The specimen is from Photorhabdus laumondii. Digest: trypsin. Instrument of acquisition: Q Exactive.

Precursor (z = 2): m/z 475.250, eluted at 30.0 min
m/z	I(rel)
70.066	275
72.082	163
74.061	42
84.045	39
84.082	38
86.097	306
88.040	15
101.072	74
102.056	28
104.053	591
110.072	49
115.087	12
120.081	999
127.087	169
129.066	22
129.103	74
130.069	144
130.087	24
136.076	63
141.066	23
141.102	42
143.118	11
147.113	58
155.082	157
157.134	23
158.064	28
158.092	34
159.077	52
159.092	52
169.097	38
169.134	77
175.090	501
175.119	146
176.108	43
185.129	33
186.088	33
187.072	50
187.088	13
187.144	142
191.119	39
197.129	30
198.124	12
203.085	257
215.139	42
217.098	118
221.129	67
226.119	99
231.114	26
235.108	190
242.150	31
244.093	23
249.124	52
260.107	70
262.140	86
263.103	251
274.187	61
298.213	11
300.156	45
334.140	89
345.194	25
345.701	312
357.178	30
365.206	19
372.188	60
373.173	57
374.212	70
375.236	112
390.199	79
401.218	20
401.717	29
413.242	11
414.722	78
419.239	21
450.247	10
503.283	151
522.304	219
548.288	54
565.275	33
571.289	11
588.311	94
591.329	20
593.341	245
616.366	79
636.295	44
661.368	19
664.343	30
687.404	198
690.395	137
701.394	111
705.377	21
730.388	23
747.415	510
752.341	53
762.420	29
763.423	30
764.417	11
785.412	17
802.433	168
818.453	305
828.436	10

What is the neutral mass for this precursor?
Result 948.485 Da; calc: (m/z − 1.00728) × 2.

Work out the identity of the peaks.
- 175.119: y1
- 274.187: y2
- 375.236: y3
- 522.304: y4
- 593.341: y5
- 690.395: y6
- 345.701: y6++
- 747.415: y7
- 374.212: y7++
- 818.453: y8
- 203.085: b2
- 260.107: b3
- 158.092: y1-NH3
- 730.388: y7-NH3
- 365.206: y7-H2O++
- 401.218: y8-NH3++
- 175.090: a2
- 101.072: int. AG-CO
- 127.087: int. GP-CO
- 129.066: int. AG
- 141.102: int. PA-CO
- 155.082: int. GP
- 169.097: int. PA
- 221.129: int. FT-CO
- 226.119: int. AGP
- 231.114: int. FT-H2O
- 249.124: int. FT
- 70.066: immonium P
- 72.082: immonium V
- 74.061: immonium T
- 104.053: immonium M
- 120.081: immonium F

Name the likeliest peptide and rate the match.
{"MAGPAFTVR": "firm"}
Likely also present: GETIEMLR, charge 2, m/z 474.75; its peaks: b2 187.072, y3 419.239, y4 548.288, y5 661.368, y6 762.420